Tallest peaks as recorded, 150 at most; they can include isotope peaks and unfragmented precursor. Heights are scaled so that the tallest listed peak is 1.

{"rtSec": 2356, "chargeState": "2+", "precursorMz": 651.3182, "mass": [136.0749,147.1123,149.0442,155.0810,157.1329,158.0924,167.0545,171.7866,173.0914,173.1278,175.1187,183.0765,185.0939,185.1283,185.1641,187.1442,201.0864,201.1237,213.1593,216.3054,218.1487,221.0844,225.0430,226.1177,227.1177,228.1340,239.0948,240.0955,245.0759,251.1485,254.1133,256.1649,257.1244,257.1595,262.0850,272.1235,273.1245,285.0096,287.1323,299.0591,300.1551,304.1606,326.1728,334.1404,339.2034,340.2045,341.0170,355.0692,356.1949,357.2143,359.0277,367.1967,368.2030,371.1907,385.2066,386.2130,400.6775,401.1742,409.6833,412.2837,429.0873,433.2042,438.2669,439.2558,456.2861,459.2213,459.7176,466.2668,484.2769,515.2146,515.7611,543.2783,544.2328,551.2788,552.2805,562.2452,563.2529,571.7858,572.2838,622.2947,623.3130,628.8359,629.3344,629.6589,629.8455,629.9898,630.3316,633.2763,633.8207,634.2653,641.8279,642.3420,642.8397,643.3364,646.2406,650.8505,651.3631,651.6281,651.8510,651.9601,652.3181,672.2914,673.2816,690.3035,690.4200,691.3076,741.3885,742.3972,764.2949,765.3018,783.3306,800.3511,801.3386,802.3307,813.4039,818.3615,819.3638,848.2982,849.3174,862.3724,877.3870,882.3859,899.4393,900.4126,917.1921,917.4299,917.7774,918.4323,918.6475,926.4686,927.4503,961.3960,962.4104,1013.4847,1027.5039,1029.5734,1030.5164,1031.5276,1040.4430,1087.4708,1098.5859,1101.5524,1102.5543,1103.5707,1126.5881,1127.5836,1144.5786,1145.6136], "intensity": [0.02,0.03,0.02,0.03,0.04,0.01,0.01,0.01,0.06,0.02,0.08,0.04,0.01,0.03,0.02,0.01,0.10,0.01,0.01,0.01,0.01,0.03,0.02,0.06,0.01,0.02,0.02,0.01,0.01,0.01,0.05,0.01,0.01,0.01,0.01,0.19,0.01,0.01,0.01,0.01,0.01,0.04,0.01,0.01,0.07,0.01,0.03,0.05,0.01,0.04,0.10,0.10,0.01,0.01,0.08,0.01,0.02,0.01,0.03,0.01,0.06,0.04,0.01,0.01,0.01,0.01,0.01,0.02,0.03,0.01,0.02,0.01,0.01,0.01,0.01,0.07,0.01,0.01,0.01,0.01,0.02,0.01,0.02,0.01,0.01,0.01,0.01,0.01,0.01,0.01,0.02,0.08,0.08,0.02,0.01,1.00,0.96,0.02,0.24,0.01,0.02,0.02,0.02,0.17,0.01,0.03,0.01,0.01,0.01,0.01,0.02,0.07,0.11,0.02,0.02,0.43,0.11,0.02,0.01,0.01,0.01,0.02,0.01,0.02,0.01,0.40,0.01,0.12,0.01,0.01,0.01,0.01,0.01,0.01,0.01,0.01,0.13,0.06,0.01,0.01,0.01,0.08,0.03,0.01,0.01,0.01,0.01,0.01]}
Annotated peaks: 818.36 y6 | 917.43 y7 | 272.12 b3 | 690.30 y5 | 1030.52 y8 | 918.43 y7 13C | 801.34 y6-NH3 | 819.36 y6 13C | 201.09 b2 | 367.20 b4-H2O | 1101.55 y9 | 385.21 b4 | 175.12 y1 | 800.35 y6-H2O | 562.25 y4 | 173.09 a2 | 1031.53 y8 13C | 254.11 b3-H2O | 433.20 y3 | 304.16 y2 | 157.13 internal AL-CO | 183.08 b2-H2O | 357.21 a4 | 185.13 internal AL | 1102.55 y9 13C | 484.28 b5 | 691.31 y5 13C | 409.68 y6²⁺ | 673.28 y5-NH3 | 400.68 y6-H2O²⁺ | 466.27 b5-H2O | 185.16 internal LV-CO | 515.76 y8²⁺ | 672.29 y5-H2O | 228.13 internal VQ | 256.16 internal AAL | 273.12 b3 13C | 401.17 y6-NH3²⁺ | 213.16 internal LV | 459.22 y7²⁺ | 563.25 y4 13C | 368.20 b4-H2O 13C | 544.23 y4-H2O | 287.13 y2-NH3 | 158.09 y1-NH3 | 551.28 y9²⁺ | 1013.48 y8-NH3 | 386.21 b4 13C | 356.19 internal VQQ | 257.12 internal QQ
Top hit: EAALVQQEEER
Confidence: 0.99
Modified residues: none
Formula: C53H88N16O22
Monoisotopic mass: 1300.6259 Da
Share of listed intensity explained: 44%
Backbone bonds with an ion: 9 of 10
Order taken from the database: E1-A2

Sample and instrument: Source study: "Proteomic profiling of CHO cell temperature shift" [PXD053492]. Sample species: Cricetulus griseus. The study asks how lowering culture temperature changes the proteome of a monoclonal antibody-producing CHO-K1 cell line. Shake-flask cultures were grown at 37 °C, and after 48 h some flasks were shifted to 31 °C while the others stayed at 37 °C. Cells were sampled for label-free LC-MS/MS proteomics. Recorded for this sample: strain: CHO-K1 (monoclonal antibody producing); material: cells; medium: SFM-II; treatment: 37 °C (no shift). Digested with trypsin. Note that the data were acquired on Orbitrap Eclipse with HCD fragmentation.